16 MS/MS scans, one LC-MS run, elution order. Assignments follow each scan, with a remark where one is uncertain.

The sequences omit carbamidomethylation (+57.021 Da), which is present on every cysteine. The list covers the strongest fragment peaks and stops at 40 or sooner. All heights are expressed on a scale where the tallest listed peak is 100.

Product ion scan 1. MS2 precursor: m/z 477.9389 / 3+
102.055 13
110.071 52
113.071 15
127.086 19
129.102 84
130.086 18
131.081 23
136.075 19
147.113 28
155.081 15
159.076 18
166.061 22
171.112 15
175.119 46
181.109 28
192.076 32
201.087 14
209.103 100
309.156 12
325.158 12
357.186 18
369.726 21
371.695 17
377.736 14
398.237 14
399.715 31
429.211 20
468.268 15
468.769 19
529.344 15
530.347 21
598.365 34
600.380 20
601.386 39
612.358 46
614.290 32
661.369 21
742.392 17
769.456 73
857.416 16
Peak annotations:
mz,ion
102.06,immonium E
110.07,immonium H
175.12,y1
181.11,a2
209.10,b2
612.36,y11 2+
742.39,b7-H2O
769.46,y7
Suggested sequence: AHPTQKPEALLAR, probability 0.90
Modified residues: none
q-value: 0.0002
Precursor neutral mass: 1430.795 Da

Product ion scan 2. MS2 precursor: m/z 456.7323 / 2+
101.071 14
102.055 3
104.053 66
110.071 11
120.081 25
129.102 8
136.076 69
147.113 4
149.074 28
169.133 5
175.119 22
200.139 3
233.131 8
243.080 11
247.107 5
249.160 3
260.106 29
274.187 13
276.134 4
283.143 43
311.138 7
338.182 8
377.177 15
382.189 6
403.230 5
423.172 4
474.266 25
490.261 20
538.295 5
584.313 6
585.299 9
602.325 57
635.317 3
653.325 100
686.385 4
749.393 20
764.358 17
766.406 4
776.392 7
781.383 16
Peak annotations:
mz,ion
101.07,immonium Q
102.06,immonium E
120.08,immonium F
136.08,immonium Y
175.12,y1
274.19,y2
276.13,int(FQ)
283.14,a2
311.14,b2
403.23,y3
474.27,y4
584.31,y5-H2O
585.30,y5-NH3
602.33,y5
749.39,y6
Suggested sequence: YFQAEVR, probability 0.99
Modified residues: none
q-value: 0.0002
Precursor neutral mass: 911.450 Da
Probably co-isolated: MQYLSDR [z=2] - b2 260.11, y3 377.18, b3 423.17, y4 490.26, y5 653.33, y6 781.38

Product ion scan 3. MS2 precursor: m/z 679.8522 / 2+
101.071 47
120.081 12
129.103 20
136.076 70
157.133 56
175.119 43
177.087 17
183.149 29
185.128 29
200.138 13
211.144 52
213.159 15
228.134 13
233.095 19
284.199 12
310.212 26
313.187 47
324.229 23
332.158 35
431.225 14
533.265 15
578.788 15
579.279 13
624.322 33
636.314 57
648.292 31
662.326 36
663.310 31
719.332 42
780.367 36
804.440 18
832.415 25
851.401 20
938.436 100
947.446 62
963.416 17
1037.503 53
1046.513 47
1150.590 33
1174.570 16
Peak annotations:
mz,ion
101.07,immonium Q
157.13,a2
175.12,y1
185.13,b2
313.19,b3
533.27,y5
578.79,y11-H2O 2+
579.28,y11-NH3 2+
648.29,y6
719.33,y7
832.42,y8
947.45,y9
1046.51,y10
1174.57,y11
Suggested sequence: AIQVDLADADATR, probability 0.99
Modified residues: none
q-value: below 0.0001
Precursor neutral mass: 1357.690 Da

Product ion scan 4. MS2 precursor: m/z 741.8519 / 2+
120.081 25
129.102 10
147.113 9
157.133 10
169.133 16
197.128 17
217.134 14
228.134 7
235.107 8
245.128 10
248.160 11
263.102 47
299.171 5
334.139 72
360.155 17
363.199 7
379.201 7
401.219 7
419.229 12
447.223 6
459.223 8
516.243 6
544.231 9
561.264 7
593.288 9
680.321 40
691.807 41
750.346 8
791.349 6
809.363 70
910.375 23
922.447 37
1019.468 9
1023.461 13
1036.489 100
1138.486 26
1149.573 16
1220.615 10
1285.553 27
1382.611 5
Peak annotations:
mz,ion
120.08,immonium F
228.13,int(IN)
235.11,a2
245.13,y2-NH3
263.10,b2
299.17,int(AIN)
334.14,b3
363.20,y3
419.23,a4
447.22,b4
561.26,b5
593.29,y5
680.32,y6
791.35,y7-H2O
809.36,y7
922.45,y8
1019.47,y9-NH3
1036.49,y9
1149.57,y10
1220.62,y11
Suggested sequence: FDAINLESTETSR, probability 0.90
Modified residues: none
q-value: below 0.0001
Precursor neutral mass: 1481.689 Da
Probably co-isolated: VPFDICNQEMTK [z=2] - y1 147.11, b2 197.13, y2 248.16, y3 379.20, b4 459.22, y6 750.35, y7 910.38, y8 1023.46, y9 1138.49, y10 1285.55, y11 1382.61

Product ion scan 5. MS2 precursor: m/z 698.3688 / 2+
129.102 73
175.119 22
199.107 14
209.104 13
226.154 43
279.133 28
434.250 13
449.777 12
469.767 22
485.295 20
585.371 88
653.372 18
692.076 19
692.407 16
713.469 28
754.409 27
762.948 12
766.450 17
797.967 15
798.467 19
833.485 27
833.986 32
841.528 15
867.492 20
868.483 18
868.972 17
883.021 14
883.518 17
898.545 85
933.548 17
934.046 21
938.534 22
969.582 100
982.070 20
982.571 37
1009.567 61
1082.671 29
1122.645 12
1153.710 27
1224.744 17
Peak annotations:
mz,ion
653.37,y5
766.45,y6
1122.65,y9
Suggested sequence: DASENLILIDRH, probability 0.75; else NLRQM(ox)YRAATR, probability 0.05
More than one sequence is compatible with the scan.
Precursor neutral mass: 1394.723 Da
Probably co-isolated: KPTVAAADLAAIAGQKPVITR [z=3] - y1 175.12, b2 226.15, y5 585.37, y6 713.47, b8 754.41, y7 841.53, b9 867.49, y8 898.55, b10 938.53, y9 969.58, b11 1009.57, y10 1082.67, y11 1153.71, y12 1224.74

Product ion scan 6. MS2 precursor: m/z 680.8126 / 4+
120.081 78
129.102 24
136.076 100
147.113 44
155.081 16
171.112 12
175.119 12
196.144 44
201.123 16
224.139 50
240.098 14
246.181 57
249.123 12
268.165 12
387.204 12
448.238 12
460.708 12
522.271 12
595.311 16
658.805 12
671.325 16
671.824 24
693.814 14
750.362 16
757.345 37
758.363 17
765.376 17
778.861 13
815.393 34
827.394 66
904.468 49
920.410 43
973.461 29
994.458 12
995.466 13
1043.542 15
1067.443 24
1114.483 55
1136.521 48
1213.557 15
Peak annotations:
mz,ion
120.08,immonium F
129.10,y1-H2O
136.08,immonium Y
147.11,y1
155.08,int(PG)
171.11,int(GL)
201.12,a2
268.17,int(PGL)
460.71,b7 2+
658.81,b11-H2O 2+
693.81,y12 2+
750.36,y13 2+
757.35,b6
778.86,y14 2+
827.39,y15 2+
920.41,b7
994.46,y8
995.47,y8 13C
1067.44,b8
Suggested sequence: DLDREQYM(ox)PGLAGTYNDFEADRK, probability 0.90
Modified residues: oxidation on M8
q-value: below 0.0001
Precursor neutral mass: 2719.221 Da

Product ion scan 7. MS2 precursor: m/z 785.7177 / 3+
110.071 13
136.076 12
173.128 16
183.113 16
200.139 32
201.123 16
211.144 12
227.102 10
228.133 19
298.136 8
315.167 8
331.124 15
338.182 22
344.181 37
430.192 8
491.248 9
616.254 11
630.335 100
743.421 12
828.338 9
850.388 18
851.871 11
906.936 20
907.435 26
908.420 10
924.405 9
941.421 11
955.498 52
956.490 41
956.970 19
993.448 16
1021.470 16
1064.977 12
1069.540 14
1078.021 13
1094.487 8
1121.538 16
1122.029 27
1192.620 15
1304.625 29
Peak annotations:
mz,ion
110.07,immonium H
136.08,immonium Y
173.13,a2
183.11,b2-H2O
201.12,b2
228.13,int(GAV)
298.14,b3-H2O
331.12,int(SDGA)
338.18,y2
850.39,y14 2+
906.94,y15 2+
907.44,y15 2+ 13C
956.49,y16 2+
993.45,y7
1078.02,y19 2+
1094.49,y8
1121.54,y20 2+
1304.63,y10
Suggested sequence: ISDGAVISGNHPITPQEWDYR, probability 0.90
Modified residues: none
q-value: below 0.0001
Precursor neutral mass: 2354.131 Da
Probably co-isolated: IDGSENPDIPPFGGR [z=2] - b6 616.25, y6 630.34, y7 743.42, b8 828.34, b9 941.42, y9 955.50, y10 1069.54

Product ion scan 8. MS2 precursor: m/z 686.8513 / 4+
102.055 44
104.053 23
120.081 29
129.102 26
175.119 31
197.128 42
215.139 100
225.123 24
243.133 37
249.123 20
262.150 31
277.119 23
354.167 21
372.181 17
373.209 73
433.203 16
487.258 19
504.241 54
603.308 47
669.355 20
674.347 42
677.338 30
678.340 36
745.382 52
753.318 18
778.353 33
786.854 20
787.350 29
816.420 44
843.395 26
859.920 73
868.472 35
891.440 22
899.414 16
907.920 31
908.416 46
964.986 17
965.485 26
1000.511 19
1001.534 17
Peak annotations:
mz,ion
102.06,immonium E
104.05,immonium M
120.08,immonium F
175.12,y1
433.20,y3
504.24,y4
603.31,y5
674.35,y6
745.38,y7
778.35,b7
816.42,y8
859.92,b15 2+
891.44,b8
964.99,b17 2+
965.49,b17 2+ 13C
1000.51,b18 2+
Suggested sequence: SPPHEMVLPSRPFNEPLAAAVAEER, probability 0.90
Modified residues: none
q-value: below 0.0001
Precursor neutral mass: 2743.376 Da

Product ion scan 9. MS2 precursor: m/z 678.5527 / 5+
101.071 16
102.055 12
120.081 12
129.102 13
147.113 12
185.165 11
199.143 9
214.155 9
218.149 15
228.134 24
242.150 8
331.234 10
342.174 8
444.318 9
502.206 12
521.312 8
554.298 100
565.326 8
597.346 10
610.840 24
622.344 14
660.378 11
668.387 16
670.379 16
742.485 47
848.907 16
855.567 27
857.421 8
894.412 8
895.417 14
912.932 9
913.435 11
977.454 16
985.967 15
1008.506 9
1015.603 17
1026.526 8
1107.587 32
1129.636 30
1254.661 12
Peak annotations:
mz,ion
101.07,a1
102.06,immonium E
199.14,int(VV)
214.16,a2
242.15,b2
554.30,y10 2+
597.35,y5
610.84,y11 2+
660.38,y12 2+
668.39,y6
848.91,b16-NH3 2+
857.42,b16 2+
912.93,b17-NH3 2+
913.44,b17-NH3 2+ 13C
977.45,b18-NH3 2+
985.97,b18 2+
1107.59,y10
Suggested sequence: QLVDAEKQDGDRGAMVQEVVIPDNIAHVVSR, probability 0.90
Modified residues: none
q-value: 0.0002
Precursor neutral mass: 3387.727 Da
Probably co-isolated: INNCIGQILLAK [z=2] - y1 147.11, y2 218.15, b2 228.13, y3 331.23, b3 342.17, y4 444.32, b4 502.21, y7 742.49, y8 855.57, y10 1129.64

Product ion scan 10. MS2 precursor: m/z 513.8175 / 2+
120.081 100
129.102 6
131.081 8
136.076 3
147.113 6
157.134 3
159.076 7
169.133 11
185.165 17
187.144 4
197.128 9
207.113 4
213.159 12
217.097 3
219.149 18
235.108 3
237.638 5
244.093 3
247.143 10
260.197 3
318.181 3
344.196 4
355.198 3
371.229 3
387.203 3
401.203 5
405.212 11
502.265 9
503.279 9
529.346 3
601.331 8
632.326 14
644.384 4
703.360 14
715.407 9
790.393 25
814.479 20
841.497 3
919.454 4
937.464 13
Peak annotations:
mz,ion
185.17,a2
213.16,b2
529.35,y5
644.38,y6
715.41,y7
814.48,y8
Suggested sequence: IVVADLIAGR, probability 0.90
Modified residues: none
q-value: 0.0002
Precursor neutral mass: 1025.620 Da
Probably co-isolated: FVASPVFSAEDQLK [z=3] - y1 147.11, b2 247.14, y2 260.20, b3 318.18, b4 405.21, b5 502.27, b6 601.33, y5 632.33, y6 703.36, y7 790.39, y8 937.46

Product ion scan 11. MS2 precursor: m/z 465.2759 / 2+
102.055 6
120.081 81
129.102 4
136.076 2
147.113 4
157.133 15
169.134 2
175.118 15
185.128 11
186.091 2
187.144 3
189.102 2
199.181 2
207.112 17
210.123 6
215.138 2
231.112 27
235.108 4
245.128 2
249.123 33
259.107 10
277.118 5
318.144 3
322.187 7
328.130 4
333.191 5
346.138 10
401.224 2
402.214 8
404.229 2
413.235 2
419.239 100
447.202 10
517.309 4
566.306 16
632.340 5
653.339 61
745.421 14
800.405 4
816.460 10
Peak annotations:
mz,ion
129.10,y1-H2O
147.11,y1
157.13,a2
185.13,b2
333.19,y2
404.23,y3
413.24,b4
517.31,y4
632.34,y5
745.42,y6
816.46,y7
Suggested sequence: LALDLAWK, probability 0.90
Modified residues: none
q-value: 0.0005
Precursor neutral mass: 928.537 Da
Probably co-isolated: EFSFPFR [z=2] - y1 175.12, b2 277.12, y2 322.19, y3 419.24, y4 566.31, y5 653.34, y6 800.41

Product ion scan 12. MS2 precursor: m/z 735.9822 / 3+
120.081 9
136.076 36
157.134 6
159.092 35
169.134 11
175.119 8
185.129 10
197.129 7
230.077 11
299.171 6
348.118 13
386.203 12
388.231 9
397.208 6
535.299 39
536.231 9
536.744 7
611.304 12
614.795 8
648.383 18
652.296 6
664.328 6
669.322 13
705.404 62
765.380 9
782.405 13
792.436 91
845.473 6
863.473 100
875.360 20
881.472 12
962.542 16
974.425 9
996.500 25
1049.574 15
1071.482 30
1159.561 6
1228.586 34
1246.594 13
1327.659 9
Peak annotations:
mz,ion
120.08,immonium F
136.08,immonium Y
159.09,immonium W
230.08,b2
875.36,y6
974.43,y7
1071.48,y8
Suggested sequence: DNFQIEDSWPVYCEEFK, probability 0.90
Modified residues: only the fixed ones
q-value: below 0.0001
Precursor neutral mass: 2204.925 Da
Probably co-isolated: LANSPGEIVDYSVASGIFNVR [z=3] - y1 175.12, b2 185.13, b3 299.17, b4 386.20, y3 388.23, y4 535.30, y5 648.38, b7 669.32, y6 705.40, b8 782.41, y7 792.44, y8 863.47, b9 881.47, y9 962.54, b10 996.50, y10 1049.57, b11 1159.56, b12 1246.59, y12 1327.66

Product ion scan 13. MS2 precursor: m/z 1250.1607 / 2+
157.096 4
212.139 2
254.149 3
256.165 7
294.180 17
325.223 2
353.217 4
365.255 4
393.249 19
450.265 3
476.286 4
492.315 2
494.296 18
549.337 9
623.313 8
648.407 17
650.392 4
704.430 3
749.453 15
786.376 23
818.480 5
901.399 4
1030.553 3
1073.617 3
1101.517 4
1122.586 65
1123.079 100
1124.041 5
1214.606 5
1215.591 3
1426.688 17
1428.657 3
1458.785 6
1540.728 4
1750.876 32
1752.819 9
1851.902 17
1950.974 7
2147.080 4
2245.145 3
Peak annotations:
mz,ion
157.10,b2
256.17,b3
294.18,int(VPP)
325.22,a4
353.22,b4
393.25,int(VVPP)
450.27,b5
494.30,int(PPVVT)
549.34,b6
623.31,y5
648.41,b7
749.45,b8
786.38,y6
901.40,y7
1101.52,y9
1122.59,y20 2+
1123.08,y20 2+ 13C
1214.61,y10
1426.69,y12
1540.73,y13
1750.88,y15
1851.90,y16
1950.97,y17
2147.08,y19
Suggested sequence: GVVPPVVTPLNPDLTVDYPSYTR, probability 0.99
Modified residues: none
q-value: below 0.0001
Precursor neutral mass: 2498.307 Da

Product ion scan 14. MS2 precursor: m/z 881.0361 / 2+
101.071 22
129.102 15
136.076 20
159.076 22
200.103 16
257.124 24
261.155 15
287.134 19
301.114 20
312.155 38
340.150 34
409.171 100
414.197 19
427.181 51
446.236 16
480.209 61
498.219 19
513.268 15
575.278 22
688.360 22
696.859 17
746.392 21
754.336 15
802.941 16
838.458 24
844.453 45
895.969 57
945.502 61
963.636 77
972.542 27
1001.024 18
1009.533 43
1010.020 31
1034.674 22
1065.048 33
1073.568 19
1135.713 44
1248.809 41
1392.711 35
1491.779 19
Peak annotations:
mz,ion
101.07,immonium Q
301.11,b3
414.20,b4
513.27,b5
963.64,y9
1034.67,y10
1135.71,y11
1248.81,y12
Suggested sequence: GQDLVITAPVVALPLVR, probability 0.90
Modified residues: none
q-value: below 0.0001
Precursor neutral mass: 1760.058 Da

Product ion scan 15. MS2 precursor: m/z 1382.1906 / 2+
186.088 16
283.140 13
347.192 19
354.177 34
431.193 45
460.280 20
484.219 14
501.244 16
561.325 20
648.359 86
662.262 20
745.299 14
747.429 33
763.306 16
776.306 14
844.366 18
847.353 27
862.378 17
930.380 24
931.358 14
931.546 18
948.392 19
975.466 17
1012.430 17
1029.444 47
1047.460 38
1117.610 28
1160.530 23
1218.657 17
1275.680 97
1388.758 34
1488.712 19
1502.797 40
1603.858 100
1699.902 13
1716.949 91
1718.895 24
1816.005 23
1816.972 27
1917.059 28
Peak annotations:
mz,ion
186.09,b2
283.14,b3
347.19,y3
354.18,b4
431.19,int(PAFD)
460.28,y4
484.22,b5-NH3
501.24,b5
561.33,y5
648.36,y6
662.26,int(PAFDCA)
747.43,y7
776.31,b7
847.35,b8
930.38,b9-H2O
931.36,b9-NH3
931.55,y9
948.39,b9
1029.44,b10-H2O
1047.46,b10
1117.61,y11
1160.53,b11
1218.66,y12
1275.68,y13
1388.76,y14
1488.71,b14
1502.80,y15
1603.86,y16
1699.90,y17-NH3
1716.95,y17
1816.01,y18
1917.06,y19
Suggested sequence: ANPAFDCATVITNLGTGEALVSTLEAK, probability 0.99
Modified residues: only the fixed ones
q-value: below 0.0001
Precursor neutral mass: 2762.367 Da

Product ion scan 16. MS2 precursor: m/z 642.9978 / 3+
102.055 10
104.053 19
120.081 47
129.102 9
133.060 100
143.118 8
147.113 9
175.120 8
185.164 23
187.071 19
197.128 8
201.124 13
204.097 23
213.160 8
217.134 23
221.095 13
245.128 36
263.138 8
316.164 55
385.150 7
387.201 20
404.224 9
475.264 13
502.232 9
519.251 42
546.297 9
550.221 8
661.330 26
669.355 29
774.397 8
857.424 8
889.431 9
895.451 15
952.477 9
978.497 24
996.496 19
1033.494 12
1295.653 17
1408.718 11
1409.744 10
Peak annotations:
mz,ion
102.06,immonium E
120.08,immonium F
133.06,y1
187.07,y2-NH3
197.13,b2
204.10,y2
217.13,int(FP-CO)
245.13,int(FP)
316.16,int(PFA)
387.20,int(PFAA)
502.23,y5-NH3
519.25,y5
669.36,b6
895.45,b8
978.50,b9-H2O
996.50,b9
1295.65,b12
1408.72,b13
Suggested sequence: VPVPEFPETLEGIPFAAN, probability 0.90
Modified residues: none
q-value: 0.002
Precursor neutral mass: 1925.972 Da
Probably co-isolated: EMAAFAQFGSDLDAATQR [z=3] - y1 175.12, y3 404.22, y4 475.26, y5 546.30, y8 889.43

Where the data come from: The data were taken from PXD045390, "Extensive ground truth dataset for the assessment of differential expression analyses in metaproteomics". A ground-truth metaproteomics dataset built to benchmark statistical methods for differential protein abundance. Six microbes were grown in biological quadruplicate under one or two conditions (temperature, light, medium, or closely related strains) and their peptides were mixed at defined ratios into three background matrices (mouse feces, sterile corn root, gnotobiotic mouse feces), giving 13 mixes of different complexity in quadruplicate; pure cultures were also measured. The peptides result from digestion with trypsin. Instrument = Orbitrap Exploris 480; fragmentation = HCD.